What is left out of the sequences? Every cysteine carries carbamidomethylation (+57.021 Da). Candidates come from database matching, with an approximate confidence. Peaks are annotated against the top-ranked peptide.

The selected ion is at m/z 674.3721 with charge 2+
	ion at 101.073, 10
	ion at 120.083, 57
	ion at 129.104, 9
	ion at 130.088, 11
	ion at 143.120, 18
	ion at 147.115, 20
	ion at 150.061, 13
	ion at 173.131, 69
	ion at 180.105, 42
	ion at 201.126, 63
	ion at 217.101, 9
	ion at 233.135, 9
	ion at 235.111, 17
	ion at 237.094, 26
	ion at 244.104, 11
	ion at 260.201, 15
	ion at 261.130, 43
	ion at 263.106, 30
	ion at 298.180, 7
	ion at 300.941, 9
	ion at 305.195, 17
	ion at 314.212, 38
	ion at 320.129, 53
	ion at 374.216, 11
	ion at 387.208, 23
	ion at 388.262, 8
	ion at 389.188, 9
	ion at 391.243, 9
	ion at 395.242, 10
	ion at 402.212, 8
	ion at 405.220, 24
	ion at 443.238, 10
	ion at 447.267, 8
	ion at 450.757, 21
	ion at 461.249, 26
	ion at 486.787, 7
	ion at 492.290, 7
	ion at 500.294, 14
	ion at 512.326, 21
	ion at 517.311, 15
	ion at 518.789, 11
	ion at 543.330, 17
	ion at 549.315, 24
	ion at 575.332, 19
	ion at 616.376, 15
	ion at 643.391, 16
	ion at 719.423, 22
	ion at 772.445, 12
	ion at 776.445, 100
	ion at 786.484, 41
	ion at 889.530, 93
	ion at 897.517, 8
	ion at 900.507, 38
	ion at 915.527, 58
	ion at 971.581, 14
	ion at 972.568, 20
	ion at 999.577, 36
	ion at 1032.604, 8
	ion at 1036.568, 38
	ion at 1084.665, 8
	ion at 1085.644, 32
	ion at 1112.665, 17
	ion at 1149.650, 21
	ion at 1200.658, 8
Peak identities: imm. Q = 101.073, imm. F = 120.083, y1-H2O = 129.104, y1-NH3 = 130.088, y1 = 147.115, a2 = 235.111, y2 = 260.201, b2 = 263.106, b3 = 320.129, y3 = 388.262, y5 = 616.376, y7 = 786.484, y8-H2O = 897.517, y8 = 915.527, y10 = 1085.644, y11 = 1200.658
ID: FN(deam)GIEGLVEQLK
Conf.: almost certain, 99%
Modifications: deamidation on N2
Formula: C61H98N14O20
Theoretical neutral mass: 1346.7082 Da
Explained intensity: 26%
Bond coverage: 9 of 11
Measured neutral mass: 1346.730 Da

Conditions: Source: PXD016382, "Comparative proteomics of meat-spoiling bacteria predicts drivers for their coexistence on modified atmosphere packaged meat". Conditions of this sample: material: bacterial cells; medium: meat simulation medium; time: exponential growth phase. Protein digestion was performed with trypsin. Measured on Q Exactive HF-X (HCD).